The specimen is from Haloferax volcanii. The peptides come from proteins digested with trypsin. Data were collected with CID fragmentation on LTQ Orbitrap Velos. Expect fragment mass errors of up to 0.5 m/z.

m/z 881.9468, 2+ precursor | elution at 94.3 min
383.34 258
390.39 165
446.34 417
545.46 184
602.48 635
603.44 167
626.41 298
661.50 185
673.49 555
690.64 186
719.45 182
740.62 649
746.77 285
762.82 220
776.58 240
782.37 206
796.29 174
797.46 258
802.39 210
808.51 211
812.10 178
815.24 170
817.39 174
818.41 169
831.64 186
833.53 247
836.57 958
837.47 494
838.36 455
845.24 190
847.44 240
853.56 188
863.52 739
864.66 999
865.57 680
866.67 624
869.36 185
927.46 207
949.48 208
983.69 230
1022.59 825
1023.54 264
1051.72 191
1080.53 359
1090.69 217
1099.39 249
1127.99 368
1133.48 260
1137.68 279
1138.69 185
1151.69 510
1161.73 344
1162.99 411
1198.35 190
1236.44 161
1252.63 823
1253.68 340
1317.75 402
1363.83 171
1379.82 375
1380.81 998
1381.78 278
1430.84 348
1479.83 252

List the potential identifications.
1) GIIVQDDGEYAGVIGEK (0.99)

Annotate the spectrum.
446.34: y4
545.46: y5
602.48: y6
673.49: y7
836.57: y8
1022.59: y10
1137.68: y11
1252.63: y12
1380.81: y13
1479.83: y14
740.62: y14++
853.56: y16++
383.34: b4
626.41: b6
927.46: b9
1090.69: b10
1161.73: b11
1317.75: b13
1430.84: b14
603.44: y6 isotope
837.47: y8 isotope
1023.54: y10 isotope
1138.69: y11 isotope
1253.68: y12 isotope
1381.78: y13 isotope

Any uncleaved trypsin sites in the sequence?
Missed cleavages: none.

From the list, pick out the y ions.
y4, y5, y6, y7, y8, y10, y11, y12, y13, y14 and y16.

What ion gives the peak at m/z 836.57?
The ion observed at m/z 836.57 is y8. It represents the last 8 residues (YAGVIGEK), charge 1+.